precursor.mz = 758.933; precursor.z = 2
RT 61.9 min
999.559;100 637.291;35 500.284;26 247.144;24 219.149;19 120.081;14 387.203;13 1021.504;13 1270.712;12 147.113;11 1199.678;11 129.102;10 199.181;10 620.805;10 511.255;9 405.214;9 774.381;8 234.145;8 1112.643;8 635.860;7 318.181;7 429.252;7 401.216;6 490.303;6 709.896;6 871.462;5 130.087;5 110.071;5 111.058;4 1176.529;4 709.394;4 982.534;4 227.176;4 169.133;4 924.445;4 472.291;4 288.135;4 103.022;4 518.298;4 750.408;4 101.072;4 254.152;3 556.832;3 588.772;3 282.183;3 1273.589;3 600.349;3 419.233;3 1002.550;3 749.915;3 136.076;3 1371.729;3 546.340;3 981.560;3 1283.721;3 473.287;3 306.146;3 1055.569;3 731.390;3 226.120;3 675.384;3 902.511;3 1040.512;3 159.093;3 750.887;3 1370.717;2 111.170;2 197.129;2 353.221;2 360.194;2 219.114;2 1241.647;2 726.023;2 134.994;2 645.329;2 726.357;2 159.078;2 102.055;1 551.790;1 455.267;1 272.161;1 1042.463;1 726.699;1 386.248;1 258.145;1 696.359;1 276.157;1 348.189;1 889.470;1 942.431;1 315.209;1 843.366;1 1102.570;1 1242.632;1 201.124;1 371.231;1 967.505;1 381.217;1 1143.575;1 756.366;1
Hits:
- VFASLPQVERGVSK (0.99)
Mods: none | Formula: C68H113N19O20 | Bond coverage: 10 of 13 | From protein: WD repeat-containing protein 1 (Wdr1, O88342) | Residues: 8-21 | Taxon: Mus musculus | Stretches of unproven order: Q7-V8, R10-V12
Explained peaks: 101.07 (imm. Q), 102.06 (imm. E), 120.08 (imm. F), 129.10 (y1-H2O), 130.09 (y1-NH3), 147.11 (y1), 159.08 (int AS), 201.12 (int SL), 219.11 (int FA), 219.15 (a2), 226.12 (int PQ), 234.15 (y2), 247.14 (b2), 254.15 (int ASL-H2O), 272.16 (int ASL), 288.14 (int FAS-H2O), 306.15 (int FAS), 318.18 (b3), 387.20 (b4-H2O), 405.21 (b4), 419.23 (int FASL), 490.30 (a5), 500.28 (y9(2+)), 518.30 (b5), 546.34 (y5), 556.83 (y10(2+)), 600.35 (y11(2+)), 635.86 (y12(2+)), 675.38 (y6), 709.39 (y13(2+)), 709.90 (y13(2+) 13C), 749.92 (prec-H2O(2+)), 750.41 (prec-NH3(2+)), 902.51 (y8), 981.56 (y9-H2O), 982.53 (y9-NH3), 999.56 (y9), 1112.64 (y10), 1199.68 (y11), 1270.71 (y12), 1283.72 (b12)

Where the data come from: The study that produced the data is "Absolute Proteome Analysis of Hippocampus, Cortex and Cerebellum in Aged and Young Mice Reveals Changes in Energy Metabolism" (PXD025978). The sample derives from Mus musculus. Recorded for this sample: strain: C57BL/10J; extract: SDS lysate, MED FASP LysC and trypsin digest. Enzymatic digestion was performed using trypsin. For these measurements the instrument was Q Exactive HF and fragmentation was done by HCD.